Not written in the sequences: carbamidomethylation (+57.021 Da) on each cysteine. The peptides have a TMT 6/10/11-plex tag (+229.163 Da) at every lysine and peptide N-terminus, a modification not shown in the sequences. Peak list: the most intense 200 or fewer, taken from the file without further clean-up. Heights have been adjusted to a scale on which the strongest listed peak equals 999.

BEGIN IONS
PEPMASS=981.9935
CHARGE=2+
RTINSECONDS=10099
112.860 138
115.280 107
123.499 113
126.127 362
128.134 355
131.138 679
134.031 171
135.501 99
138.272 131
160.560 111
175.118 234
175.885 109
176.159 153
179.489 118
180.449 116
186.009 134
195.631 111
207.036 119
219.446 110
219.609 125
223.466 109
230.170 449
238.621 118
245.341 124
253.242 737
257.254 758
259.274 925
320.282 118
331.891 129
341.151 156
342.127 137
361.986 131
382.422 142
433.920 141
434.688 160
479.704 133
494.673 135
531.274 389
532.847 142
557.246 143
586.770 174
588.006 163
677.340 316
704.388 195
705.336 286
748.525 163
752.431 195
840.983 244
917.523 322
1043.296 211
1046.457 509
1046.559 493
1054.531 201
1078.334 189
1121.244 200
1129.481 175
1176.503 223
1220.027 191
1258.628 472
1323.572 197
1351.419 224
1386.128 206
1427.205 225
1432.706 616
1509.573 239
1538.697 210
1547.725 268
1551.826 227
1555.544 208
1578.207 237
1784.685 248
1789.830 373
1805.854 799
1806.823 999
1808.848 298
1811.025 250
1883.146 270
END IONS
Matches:
* WDSSPDELSNAMIIR	90%
Molecular formula: C82[13C]4H136N21[15N]O28S
Calculated mass: 1961.9720 Da
Backbone bonds with an ion: 6 of 14
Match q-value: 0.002
Observed mass: 1961.972 Da
Assigned peaks: 131.138 -> reporter ion; 1432.706 -> y13; 1046.457 -> b7; 1046.559 -> y9; 1258.628 -> y11; 230.170 -> cleaved tag; 531.274 -> b2; 126.127 -> reporter ion; 128.134 -> reporter ion; 917.523 -> y8; 677.340 -> a4; 705.336 -> b4; 1547.725 -> y14; 175.118 -> y1

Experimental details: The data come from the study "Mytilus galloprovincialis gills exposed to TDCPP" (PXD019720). The sample derives from Mytilus galloprovincialis. Sample details: run type: fraction series; material: gills; mixed conditions: control, solvent control (acetone) and TDCPP 10 µg/L at 7 and 28 days; extract: high pH reversed-phase peptide fraction; fraction: fraction 4. The protease used was trypsin. Which instrument? LTQ Orbitrap Elite.